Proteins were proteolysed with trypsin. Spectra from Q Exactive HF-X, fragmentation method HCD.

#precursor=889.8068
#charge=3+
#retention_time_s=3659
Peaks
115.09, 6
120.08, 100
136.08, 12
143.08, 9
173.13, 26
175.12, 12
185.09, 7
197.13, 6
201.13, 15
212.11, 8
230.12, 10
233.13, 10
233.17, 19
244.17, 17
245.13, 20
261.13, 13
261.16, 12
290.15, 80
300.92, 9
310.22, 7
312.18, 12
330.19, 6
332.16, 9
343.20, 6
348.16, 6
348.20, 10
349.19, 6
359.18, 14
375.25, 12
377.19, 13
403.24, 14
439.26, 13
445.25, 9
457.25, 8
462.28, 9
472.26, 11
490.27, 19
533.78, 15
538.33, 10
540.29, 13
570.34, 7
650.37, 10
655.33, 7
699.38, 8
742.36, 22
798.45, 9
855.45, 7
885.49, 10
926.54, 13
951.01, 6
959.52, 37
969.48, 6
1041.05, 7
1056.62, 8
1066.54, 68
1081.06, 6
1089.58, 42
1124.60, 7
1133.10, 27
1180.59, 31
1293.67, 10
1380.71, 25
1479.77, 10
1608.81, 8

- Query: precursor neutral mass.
  From (m/z − 1.00728) × 3 we get 2666.399 Da.

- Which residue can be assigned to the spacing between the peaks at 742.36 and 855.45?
  Taking the difference yields 113.09, in agreement with leucine or isoleucine (L/I), residue mass 113.08.

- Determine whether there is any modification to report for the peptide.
  Modifications to report: none.

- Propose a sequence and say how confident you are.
  * AAFLSPYPVLEVSLNPNISDVEHR	very strong

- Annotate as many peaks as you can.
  [(115.09, "a2"), (120.08, "imm(F)"), (136.08, "imm(Y)"), (143.08, "b2"), (173.13, "int(LS-CO)"), (175.12, "y1"), (185.09, "int(SP)"), (197.13, "int(PV)"), (201.13, "int(LS)"), (212.11, "int(NP)"), (233.13, "int(PY-CO)"), (233.17, "int(FL-CO)"), (261.13, "int(PY)"), (261.16, "int(FL)"), (290.15, "b3"), (310.22, "int(PVL)"), (312.18, "y2"), (348.16, "int(SPY)"), (375.25, "a4"), (403.24, "b4"), (439.26, "int(PVLE)"), (445.25, "int(FLSP)"), (457.25, "int(PYPV)"), (462.28, "a5"), (472.26, "b5-H2O"), (490.27, "b5"), (533.78, "y9++"), (538.33, "int(PVLEV)"), (540.29, "y4"), (655.33, "y5"), (699.38, "int(PYPVLE)"), (742.36, "y6"), (855.45, "y7"), (951.01, "y17-NH3++"), (959.52, "y17++"), (969.48, "y8"), (1041.05, "y18++"), (1066.54, "y9"), (1081.06, "y19-NH3++"), (1089.58, "y19++"), (1133.10, "y20++"), (1180.59, "y10"), (1293.67, "y11"), (1380.71, "y12"), (1479.77, "y13"), (1608.81, "y14")]

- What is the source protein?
  Uncharacterized protein (C122C_1299, A0ABP2B4V9, Leuconostoc gasicomitatum), residues 109 to 132.